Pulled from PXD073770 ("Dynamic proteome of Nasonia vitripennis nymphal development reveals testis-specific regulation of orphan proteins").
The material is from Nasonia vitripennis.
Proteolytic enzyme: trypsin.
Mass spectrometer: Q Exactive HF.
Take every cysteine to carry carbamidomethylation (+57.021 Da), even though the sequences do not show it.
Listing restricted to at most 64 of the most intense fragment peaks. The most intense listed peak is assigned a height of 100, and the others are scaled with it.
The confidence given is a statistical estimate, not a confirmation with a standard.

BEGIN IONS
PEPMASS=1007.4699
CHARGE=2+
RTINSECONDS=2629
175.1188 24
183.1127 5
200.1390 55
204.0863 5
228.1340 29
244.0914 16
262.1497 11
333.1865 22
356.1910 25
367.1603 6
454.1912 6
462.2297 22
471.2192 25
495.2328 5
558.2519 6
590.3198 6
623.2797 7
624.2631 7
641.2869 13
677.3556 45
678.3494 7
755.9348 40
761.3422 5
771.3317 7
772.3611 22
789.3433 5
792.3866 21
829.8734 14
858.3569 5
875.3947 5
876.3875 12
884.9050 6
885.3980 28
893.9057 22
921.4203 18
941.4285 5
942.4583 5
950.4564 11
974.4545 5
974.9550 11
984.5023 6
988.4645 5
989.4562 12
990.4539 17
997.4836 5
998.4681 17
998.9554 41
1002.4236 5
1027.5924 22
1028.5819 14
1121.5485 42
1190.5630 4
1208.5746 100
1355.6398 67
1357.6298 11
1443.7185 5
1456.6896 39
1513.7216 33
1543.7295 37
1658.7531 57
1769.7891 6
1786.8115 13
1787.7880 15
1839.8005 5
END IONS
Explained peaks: y(1) at 175.1188, a(2) at 200.1390, b(2) at 228.1340, int(QD) at 244.0914, y(2) at 262.1497, y(3) at 333.1865, b(3) at 356.1910, b(4)-NH3 at 454.1912, y(4) at 462.2297, b(4) at 471.2192, b(5) at 558.2519, y(5) at 590.3198, b(6)-H2O at 641.2869, y(6) at 677.3556, y(14)++ at 772.3611, b(7)-NH3 at 789.3433, y(7) at 792.3866, y(15)++ at 829.8734, b(8)-H2O at 875.3947, b(8)-NH3 at 876.3875, y(16)-H2O++ at 884.9050, y(16)-NH3++ at 885.3980, y(16)++ at 893.9057, y(8) at 921.4203, y(17)-H2O++ at 941.4285, y(17)++ at 950.4564, b(9)-H2O at 988.4645, b(9)-NH3 at 989.4562, y(9)-H2O at 990.4539, p-H2O++ at 998.4681, p-NH3++ at 998.9554, y(10) at 1121.5485, y(11)-H2O at 1190.5630, y(11) at 1208.5746, y(12) at 1355.6398, y(13) at 1456.6896, y(14) at 1543.7295, y(15) at 1658.7531, y(16)-NH3 at 1769.7891, y(16) at 1786.8115, b(17) at 1839.8005
Possible identities:
1. NLQDSTFSISEDSKEASR (99%)
Mods: none | Chemical formula: C82H132N24O35 | Calculated mass: 2012.9287 Da | Matched intensity: 80% | Observed mass: 2012.925 Da | Order not shown by the fragments: I9-S10